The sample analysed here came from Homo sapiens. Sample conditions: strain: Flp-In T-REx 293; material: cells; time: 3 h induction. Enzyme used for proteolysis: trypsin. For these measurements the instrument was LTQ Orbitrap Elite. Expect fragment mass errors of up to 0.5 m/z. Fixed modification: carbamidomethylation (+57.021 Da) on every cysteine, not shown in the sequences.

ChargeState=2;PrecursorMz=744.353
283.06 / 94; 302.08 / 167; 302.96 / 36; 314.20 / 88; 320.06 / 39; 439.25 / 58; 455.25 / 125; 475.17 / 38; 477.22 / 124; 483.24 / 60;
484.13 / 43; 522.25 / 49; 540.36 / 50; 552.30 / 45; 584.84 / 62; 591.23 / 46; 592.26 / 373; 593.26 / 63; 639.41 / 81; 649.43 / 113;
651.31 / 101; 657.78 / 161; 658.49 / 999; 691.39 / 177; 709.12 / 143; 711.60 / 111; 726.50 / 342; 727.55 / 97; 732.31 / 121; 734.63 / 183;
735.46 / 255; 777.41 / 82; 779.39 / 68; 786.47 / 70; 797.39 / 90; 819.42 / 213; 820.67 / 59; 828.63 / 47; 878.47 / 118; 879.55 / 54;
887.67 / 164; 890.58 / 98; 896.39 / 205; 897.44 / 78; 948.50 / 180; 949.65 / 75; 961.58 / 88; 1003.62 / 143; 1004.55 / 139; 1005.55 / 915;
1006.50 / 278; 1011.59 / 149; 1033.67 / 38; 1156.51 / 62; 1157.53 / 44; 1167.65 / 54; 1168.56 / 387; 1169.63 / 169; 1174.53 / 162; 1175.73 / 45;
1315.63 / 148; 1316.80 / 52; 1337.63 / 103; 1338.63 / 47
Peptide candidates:
1) ATFYGEQVDYYK[Label:2H(4)] (prob. 0.99)
Calculated mass: 1486.6918 Da; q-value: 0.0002; Protein match: Ras GTPase-activating-like protein IQGAP1 (IQGAP1, P46940); Residues: 1517-1528; Organism: Homo sapiens; Neutral mass: 1486.691 Da; Order not shown by the fragments: none
Assigned peaks:
y10^2	658.49
y8	1005.55
y9	1168.56
y4	592.26
y8 13C	1006.50
precursor-H2O^2	735.46
y6	819.42
b8	896.39
y7	948.50
y5	691.39
y9 13C	1169.63
b3-H2O	302.08
b10	1174.53
b9	1011.59
y10	1315.63
y11^2	709.12
a4	455.25
y3	477.22
b8-H2O	878.47
y10-H2O^2	649.43
b11	1337.63
b6-H2O	651.31
b7	797.39
y2	314.20
b8 13C	897.44
y7 13C	949.65
b7-H2O	779.39
y4 13C	593.26
y9^2	584.84
b10-H2O	1156.51
b4	483.24
b8-H2O 13C	879.55
y10 13C	1316.80
b5	540.36
b5-H2O	522.25
b11 13C	1338.63
b10 13C	1175.73
b3	320.06